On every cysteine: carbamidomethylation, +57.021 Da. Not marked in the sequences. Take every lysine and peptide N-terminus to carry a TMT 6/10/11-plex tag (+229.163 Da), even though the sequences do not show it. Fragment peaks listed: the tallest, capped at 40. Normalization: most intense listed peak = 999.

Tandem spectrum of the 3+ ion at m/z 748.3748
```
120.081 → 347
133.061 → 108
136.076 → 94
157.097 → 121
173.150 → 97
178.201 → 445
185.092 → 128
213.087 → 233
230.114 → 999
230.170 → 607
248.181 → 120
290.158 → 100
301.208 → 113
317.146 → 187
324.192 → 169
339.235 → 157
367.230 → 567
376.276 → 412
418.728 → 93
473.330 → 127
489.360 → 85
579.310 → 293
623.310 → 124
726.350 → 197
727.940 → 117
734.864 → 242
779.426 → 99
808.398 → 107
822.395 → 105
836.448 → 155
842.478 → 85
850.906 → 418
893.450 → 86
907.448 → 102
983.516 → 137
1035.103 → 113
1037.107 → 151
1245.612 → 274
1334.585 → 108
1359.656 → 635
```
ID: HPDLSGFFDNHFGLISPN
Conf.: 0.99
Monoisotopic mass: 2242.1010 Da | Cleavages seen: 13 of 17 | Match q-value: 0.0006 | Precursor neutral mass: 2242.103 Da | Residues whose order the peaks leave open: P2-D3, L4-S5, F8-D9, H11-F12
What each peak is:
133.061	y1
230.114	y2
317.146	y3
367.230	b1
579.310	b3
290.158	b3²⁺
779.426	b5
836.448	b6
418.728	b6²⁺
983.516	b7
1245.612	b9
623.310	b9²⁺
1359.656	b10
822.395	b12²⁺
850.906	b13²⁺
907.448	b14²⁺
213.087	y2-NH3
339.235	a1
157.097	SP-CO internal
185.092	SP internal
120.081	imm F
230.170	cleaved tag

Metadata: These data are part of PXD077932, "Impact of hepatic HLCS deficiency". Species sampled: Mus musculus. Sample details: run type: fraction series; material: liver; genotype: Hlcs floxed; time: 24 h fasted; tmt mix: eGFP-injected control and iCre-injected Hlcs liver knockout; fraction: 10. Digestion enzyme: trypsin. Spectra from Orbitrap Fusion Lumos, fragmentation method HCD.